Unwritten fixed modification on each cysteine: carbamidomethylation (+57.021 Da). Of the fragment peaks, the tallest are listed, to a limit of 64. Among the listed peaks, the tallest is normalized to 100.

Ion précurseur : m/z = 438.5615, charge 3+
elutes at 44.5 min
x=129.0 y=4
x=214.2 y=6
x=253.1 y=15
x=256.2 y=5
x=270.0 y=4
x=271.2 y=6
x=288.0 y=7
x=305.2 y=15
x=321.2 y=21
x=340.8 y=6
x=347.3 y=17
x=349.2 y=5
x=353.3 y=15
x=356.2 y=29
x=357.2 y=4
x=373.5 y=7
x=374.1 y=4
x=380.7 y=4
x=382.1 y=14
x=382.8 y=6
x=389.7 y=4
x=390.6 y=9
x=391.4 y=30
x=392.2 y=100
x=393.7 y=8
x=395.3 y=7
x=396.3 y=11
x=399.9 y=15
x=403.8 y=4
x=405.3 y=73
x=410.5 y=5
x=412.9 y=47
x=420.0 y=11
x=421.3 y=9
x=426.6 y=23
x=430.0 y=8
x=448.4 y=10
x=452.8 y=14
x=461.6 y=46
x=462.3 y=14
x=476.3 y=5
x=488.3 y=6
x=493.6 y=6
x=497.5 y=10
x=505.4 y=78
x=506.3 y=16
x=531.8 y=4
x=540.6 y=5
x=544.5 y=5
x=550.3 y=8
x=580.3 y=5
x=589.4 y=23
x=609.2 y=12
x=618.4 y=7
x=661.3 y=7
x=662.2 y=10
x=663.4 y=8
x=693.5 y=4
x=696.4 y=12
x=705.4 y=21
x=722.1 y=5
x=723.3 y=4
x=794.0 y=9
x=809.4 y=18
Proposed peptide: AKS[Phospho]LESLLASSK
Chance of being right: 99%
PTMs: phosphorylation on S3
Monoisotopic mass: 1312.6639 Da
Matched intensity: 60%
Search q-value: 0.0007
Observed mass: 1312.663 Da
Order taken from the database: A1-E5, S10-K12
Ion assignments:
* 392.2 = y4
* 505.4 = y5
* 405.3 = b7++
* 412.9 = b8-H3PO4++
* 461.6 = b8++
* 356.2 = b7-H3PO4++
* 321.2 = y3
* 705.4 = y7
* 809.4 = b7
* 506.3 = y5 isotope
* 353.3 = y7++
* 305.2 = b5++
* 452.8 = b8-H2O++
* 609.2 = b5
* 696.4 = b6
* 396.3 = b7-H2O++
* 448.4 = b9-H3PO4++
* 497.5 = b9++
* 618.4 = y6
* 256.2 = b5-H3PO4++

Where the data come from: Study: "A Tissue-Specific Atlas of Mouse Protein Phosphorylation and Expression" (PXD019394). Species sampled: Mus musculus. The sample: run type: fraction series; material: testis; extract: phosphopeptides, SCX-IMAC enrichment; fraction: 9. Cleaved with trypsin. Mass spectrometer: LTQ Orbitrap. Fragmentation method: CID. Fragment m/z values are accurate only to about 0.5.